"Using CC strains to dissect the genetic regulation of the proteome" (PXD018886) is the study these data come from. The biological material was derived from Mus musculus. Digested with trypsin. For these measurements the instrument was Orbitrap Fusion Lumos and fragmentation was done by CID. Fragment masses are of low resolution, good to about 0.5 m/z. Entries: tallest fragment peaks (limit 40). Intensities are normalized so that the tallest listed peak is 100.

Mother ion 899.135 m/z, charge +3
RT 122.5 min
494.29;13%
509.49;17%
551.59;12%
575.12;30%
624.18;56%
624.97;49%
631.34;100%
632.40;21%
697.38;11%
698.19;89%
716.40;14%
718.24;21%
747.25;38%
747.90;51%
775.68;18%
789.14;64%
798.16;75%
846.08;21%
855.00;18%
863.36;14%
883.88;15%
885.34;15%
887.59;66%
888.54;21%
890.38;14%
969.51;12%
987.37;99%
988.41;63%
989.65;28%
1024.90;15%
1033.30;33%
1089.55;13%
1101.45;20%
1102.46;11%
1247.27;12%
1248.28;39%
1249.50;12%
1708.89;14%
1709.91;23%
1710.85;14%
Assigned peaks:
y8 2+	494.29
y9 2+	551.59
y4	631.34
y4 M+1	632.40
b10 2+	698.19
y5	718.24
b11 2+	747.25
b12-H2O 2+	789.14
b12 2+	798.16
b13-H2O 2+	846.08
b13 2+	855.00
y7	890.38
y8-H2O	969.51
y8	987.37
y8 M+1	988.41
b17 2+	1033.30
y9	1101.45
y9 M+1	1102.46
b13	1708.89
Candidate peptides:
- (tmt)-PAMPFDLM(ox)VFVTNPDGSPASK(tmt) 0.65
- (tmt)-PAM(ox)PFDLMVFVTNPDGSPASK(tmt) 0.25
Positional isomers that this scan does not fully resolve.
Protein match: Complement C3 (C3, P01027) | Organism: Mus musculus | Neutral mass: 2694.383 Da